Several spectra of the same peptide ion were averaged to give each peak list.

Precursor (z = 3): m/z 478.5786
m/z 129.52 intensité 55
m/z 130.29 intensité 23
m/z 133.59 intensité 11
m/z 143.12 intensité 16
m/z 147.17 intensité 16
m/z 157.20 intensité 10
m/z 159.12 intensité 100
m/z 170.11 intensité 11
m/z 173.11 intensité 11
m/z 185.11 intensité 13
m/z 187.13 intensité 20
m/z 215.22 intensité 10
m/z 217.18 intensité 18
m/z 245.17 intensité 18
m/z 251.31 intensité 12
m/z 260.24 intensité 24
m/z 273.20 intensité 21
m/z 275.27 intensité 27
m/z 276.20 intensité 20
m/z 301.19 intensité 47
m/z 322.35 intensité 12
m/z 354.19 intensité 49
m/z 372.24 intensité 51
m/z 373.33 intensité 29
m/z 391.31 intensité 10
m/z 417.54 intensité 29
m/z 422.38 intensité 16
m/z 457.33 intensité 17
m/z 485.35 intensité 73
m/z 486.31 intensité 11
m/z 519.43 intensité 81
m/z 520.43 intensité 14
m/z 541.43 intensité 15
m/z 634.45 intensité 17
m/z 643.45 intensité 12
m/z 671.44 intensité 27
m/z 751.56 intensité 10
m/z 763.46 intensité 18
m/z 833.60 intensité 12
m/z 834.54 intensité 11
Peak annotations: 147.17 -> y1 | 275.27 -> y2 | 422.38 -> y3 | 519.43 -> y4 | 260.24 -> y4 2+ | 634.45 -> y5 | 763.46 -> y6 | 301.19 -> b2 | 372.24 -> b3 | 485.35 -> b4 | 671.44 -> b5 | 354.19 -> b3-H2O | 273.20 -> a2 | 457.33 -> a4 | 159.12 -> immonium W | 486.31 -> b4 isotope | 520.43 -> y4 isotope
Likeliest peptide: HYALWEDPFKK, very high
Mods: none; Calculated mass: 1432.7139 Da; Intensity explained: 61%; Bond coverage: 9 of 10; Residues the ladder does not order: H1-Y2

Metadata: Sampled organism(s): Zea mays. These are HCD spectra. Low-resolution MS/MS; allow 0.5 m/z on fragment masses.